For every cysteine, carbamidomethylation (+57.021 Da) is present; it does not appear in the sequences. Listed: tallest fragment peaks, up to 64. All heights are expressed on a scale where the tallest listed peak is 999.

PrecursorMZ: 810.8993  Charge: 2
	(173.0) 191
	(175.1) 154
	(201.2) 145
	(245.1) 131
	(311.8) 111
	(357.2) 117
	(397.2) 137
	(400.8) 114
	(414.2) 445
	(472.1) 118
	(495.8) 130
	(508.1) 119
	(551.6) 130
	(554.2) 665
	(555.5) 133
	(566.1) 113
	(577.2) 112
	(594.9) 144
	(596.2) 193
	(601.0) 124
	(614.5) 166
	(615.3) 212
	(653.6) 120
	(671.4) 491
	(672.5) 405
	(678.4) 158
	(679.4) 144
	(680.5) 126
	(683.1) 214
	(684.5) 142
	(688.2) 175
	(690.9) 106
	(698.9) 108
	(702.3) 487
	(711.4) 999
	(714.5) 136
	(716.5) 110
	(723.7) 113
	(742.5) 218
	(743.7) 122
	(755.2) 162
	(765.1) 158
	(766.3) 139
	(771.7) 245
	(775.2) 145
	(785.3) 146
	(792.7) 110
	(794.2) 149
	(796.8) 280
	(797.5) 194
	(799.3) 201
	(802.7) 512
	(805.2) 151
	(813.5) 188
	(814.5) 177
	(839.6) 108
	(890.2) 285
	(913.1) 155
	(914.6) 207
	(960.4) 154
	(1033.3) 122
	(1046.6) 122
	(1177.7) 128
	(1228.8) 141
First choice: SLPMMM(ox)TAAGTVPAAR
Posterior probability: 55%
Close rivals: SLPMM(ox)MTAAGTVPAAR, probability 30%; SLPM(ox)MMTAAGTVPAAR, probability 10%
Positional isomers that this scan does not fully resolve.
Fragment assignments (best match): 175.1 -> y1; 201.2 -> b2; 414.2 -> y4; 614.5 -> y6; 671.4 -> y7; 742.5 -> y8; 743.7 -> y8 M+1; 813.5 -> y9; 914.6 -> y10

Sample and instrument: Sample origin: Methylorubrum extorquens PA1. Conditions of this sample: strain: PA1; material: bacterial cells; setting: in planta (Arabidopsis thaliana phyllosphere). The protease here was trypsin. How were the spectra acquired? On Orbitrap Fusion, using HCD. The fragment scans are low resolution (about ±0.5 m/z).